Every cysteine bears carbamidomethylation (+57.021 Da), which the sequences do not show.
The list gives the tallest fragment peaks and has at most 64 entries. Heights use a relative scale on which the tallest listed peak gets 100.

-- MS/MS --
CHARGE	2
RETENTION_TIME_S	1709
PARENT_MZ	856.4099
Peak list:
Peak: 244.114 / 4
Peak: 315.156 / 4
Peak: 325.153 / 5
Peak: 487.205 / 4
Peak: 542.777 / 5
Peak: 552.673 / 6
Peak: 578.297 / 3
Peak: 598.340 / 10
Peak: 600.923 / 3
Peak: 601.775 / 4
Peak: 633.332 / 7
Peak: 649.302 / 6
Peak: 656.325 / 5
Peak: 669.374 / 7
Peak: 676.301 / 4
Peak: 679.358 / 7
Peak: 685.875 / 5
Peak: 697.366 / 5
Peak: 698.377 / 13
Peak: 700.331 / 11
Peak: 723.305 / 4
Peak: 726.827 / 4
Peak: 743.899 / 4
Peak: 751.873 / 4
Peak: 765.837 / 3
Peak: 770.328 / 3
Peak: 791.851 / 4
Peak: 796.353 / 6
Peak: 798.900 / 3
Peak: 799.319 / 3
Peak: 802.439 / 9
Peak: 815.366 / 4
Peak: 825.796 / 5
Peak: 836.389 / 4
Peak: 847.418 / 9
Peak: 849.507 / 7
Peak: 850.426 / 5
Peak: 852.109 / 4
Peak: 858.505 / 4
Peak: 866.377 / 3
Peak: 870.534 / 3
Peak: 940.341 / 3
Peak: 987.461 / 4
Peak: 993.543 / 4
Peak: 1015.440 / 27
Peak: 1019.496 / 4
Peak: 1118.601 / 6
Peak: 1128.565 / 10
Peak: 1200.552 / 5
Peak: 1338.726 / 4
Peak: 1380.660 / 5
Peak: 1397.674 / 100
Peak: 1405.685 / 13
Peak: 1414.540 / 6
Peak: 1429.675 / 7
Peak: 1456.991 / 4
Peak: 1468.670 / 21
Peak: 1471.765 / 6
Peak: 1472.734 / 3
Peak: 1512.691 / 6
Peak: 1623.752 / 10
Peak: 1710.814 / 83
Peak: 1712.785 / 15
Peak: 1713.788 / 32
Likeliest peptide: no reliable match
Observed mass: 1710.805 Da

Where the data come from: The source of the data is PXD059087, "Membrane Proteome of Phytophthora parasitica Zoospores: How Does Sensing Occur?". Source organism: Phytophthora nicotianae. Digestion was done with trypsin. Analysis was carried out on timsTOF Pro.